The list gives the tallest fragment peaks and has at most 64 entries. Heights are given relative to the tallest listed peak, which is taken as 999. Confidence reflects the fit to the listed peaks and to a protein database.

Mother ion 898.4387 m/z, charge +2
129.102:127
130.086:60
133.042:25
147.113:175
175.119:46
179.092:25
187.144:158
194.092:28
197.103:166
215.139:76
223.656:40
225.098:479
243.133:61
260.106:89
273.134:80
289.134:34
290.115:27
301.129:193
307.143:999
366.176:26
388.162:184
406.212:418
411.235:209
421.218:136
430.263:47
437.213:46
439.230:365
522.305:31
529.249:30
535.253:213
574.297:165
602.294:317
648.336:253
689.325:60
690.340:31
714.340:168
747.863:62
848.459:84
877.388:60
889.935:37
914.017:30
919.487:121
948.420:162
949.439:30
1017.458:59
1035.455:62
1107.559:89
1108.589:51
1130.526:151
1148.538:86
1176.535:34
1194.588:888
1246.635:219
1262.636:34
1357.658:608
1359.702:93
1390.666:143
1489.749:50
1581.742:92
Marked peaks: 147.113 y_1 +K, 307.143 y_2 +C[Carbamidomethyl], 406.212 y_3 +V, 535.253 y_4 +E, 648.336 y_5 +L, 848.459 y_7 +SI, 919.487 y_8 +A, 1107.559 y_10 +GM, 1194.588 y_11 +S, 1357.658 y_12 +Y, 747.863 y_13 2+ +H, 1581.742 y_14 +S, 215.139 b_2 +TL, 439.230 b_4 +SH, 602.294 b_5 +Y, 689.325 b_6 +S, 877.388 b_8 +GM, 948.420 b_9 +A, 1035.455 b_10 +S, 1148.538 b_11 +I, 1390.666 b_13 +LE, 1489.749 b_14 +V, 129.102 y_1-H2O, 130.086 y_1-NH3, 289.134 y_2-H2O, 290.115 y_2-NH3, 421.218 b_4-H2O, 1130.526 b_11-H2O, 187.144 a_2, 411.235 a_4, 574.297 a_5, 889.935 p-NH3 2+, 197.103 internal SH-CO, 225.098 internal SH, 243.133 internal LE, 260.106 internal VC[Carbamidomethyl], 273.134 internal HY-CO, 301.129 internal HY, 388.162 internal SHY, 133.042 imm C(cam)
ID: TLSHYSGMASILEVC[Carbamidomethyl]K (confident, 99%)
PTMs: carbamidomethylation on C15
Theoretical neutral mass: 1794.8644 Da
Mass error: -0.9 ppm
Cleavages seen: 13 of 15
Species: Nitrososphaera viennensis
Neutral mass: 1794.863 Da
Residues whose order the peaks leave open: T1-L2, G7-M8

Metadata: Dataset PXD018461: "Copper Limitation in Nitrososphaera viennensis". Material from Nitrososphaera viennensis EN76 was analysed. Sample conditions: strain: EN76; material: cells; treatment: copper limitation (TETA chelator); time: 13 days; extract: TRIzol protein extract. Digestion protease: trypsin. Spectra from Q Exactive Plus. Multiply charged fragments may be listed at their singly charged m/z, since the data were charge-deconvoluted.